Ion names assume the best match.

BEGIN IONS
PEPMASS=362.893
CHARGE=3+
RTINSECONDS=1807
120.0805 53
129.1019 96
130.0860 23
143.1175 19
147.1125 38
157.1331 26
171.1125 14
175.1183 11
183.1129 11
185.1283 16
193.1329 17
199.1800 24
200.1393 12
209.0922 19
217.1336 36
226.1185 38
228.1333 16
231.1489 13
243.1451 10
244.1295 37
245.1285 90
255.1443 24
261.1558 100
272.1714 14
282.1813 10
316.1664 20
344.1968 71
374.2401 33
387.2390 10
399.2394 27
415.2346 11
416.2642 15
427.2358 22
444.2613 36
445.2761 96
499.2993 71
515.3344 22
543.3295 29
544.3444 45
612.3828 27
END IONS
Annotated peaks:
147.1125,y1 +K
261.1558,y2 +N
374.2401,y3 +L
445.2761,y4 +A
544.3444,y5 +V
200.1393,b2 +KA
444.2613,b4 +PF
543.3295,b5 +V
272.1714,b5^2
129.1019,y1-H2O
130.0860,y1-NH3
243.1451,y2-H2O
244.1295,y2-NH3
183.1129,b2-NH3
427.2358,b4-NH3
416.2642,a4
515.3344,a5
143.1175,int VA-CO
157.1331,int AL-CO
171.1125,int VA
185.1283,int AL
217.1336,int PF-CO
228.1333,int LN
245.1285,int PF
316.1664,int APF
344.1968,int PFV
415.2346,int APFV
120.0805,imm F
Hits:
1) KAPFVVALNK	99%
Share of listed intensity explained: 78%
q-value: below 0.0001
Neutral mass: 1085.657 Da

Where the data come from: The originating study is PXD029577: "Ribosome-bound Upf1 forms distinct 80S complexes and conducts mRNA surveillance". Taxon: Saccharomyces cerevisiae. The proteins had been digested by trypsin.